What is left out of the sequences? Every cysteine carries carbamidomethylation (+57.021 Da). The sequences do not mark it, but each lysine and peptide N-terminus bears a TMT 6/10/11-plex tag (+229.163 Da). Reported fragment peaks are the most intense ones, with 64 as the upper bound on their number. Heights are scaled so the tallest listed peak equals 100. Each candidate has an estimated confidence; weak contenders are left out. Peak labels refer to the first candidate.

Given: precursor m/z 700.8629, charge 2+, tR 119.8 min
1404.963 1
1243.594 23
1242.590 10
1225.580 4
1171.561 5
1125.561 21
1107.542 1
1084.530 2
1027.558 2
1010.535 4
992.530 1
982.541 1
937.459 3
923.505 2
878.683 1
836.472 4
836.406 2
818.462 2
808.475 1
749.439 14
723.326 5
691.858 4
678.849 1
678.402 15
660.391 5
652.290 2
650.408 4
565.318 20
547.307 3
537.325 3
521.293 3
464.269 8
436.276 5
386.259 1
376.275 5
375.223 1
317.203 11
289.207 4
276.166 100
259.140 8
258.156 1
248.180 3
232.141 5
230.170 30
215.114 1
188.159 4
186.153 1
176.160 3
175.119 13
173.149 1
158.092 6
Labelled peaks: [(175.119, "y1"), (276.166, "y2"), (652.290, "y6"), (723.326, "y7"), (836.406, "y8"), (937.459, "y9"), (1084.530, "y10"), (317.203, "b1"), (464.269, "b2"), (565.318, "b3"), (678.402, "b4"), (749.439, "b5"), (836.472, "b6"), (923.505, "b7"), (1010.535, "b8"), (1125.561, "b9"), (158.092, "y1-NH3"), (258.156, "y2-H2O"), (259.140, "y2-NH3"), (547.307, "b3-H2O"), (660.391, "b4-H2O"), (818.462, "b6-H2O"), (992.530, "b8-H2O"), (1107.542, "b9-H2O"), (289.207, "a1"), (436.276, "a2"), (537.325, "a3"), (650.408, "a4"), (808.475, "a6"), (982.541, "a8"), (691.858, "p-H2O^2+"), (230.170, "whole tag")]
Best hit: SFTLASSSDTR
Certainty: very strong, 99%
Modifications: only the fixed ones
Theoretical neutral mass: 1399.7146 Da
Error: -2.4 ppm
Backbone bonds with an ion: 10 of 10
Protein's organism: Homo sapiens
Order not shown by the fragments: none

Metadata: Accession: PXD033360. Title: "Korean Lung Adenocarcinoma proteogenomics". The sample was prepared from Homo sapiens. The sample: material: lung tissue; clinical group: never-smoker lung adenocarcinoma without EGFR or ALK alteration; extract: tryptic peptides, high-pH reversed-phase fraction, global proteome; fraction: 22. Enzymatic digestion was performed using trypsin. MS instrument: Q Exactive | fragmentation: HCD.